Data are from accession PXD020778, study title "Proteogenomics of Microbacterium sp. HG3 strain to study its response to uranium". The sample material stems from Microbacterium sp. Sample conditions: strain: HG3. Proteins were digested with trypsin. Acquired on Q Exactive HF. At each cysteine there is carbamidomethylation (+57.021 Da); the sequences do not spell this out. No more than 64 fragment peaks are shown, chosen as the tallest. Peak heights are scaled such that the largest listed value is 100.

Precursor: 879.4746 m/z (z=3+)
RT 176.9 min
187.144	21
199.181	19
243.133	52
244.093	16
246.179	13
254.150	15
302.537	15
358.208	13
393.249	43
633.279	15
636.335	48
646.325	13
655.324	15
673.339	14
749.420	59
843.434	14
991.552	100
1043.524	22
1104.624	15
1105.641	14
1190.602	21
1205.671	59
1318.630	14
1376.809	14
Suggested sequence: LSTEELLEQFAGLTLIELNEFVK, 99%
Mods: none
Formula: C121H194N26O39
Mass error: +0.9 ppm
From protein: 50S ribosomal protein L7/L12 (rplL, A0ACD4B4M9)
Fragment ions: internal EL at 243.13 | internal NE at 244.09 | y2 at 246.18 | y3 at 393.25 | y5 at 636.34 | b6-H2O at 655.32 | b6 at 673.34 | y6 at 749.42 | y8 at 991.55 | b9 at 1043.52 | y9 at 1104.62 | b10 at 1190.60 | y10 at 1205.67 | b12 at 1318.63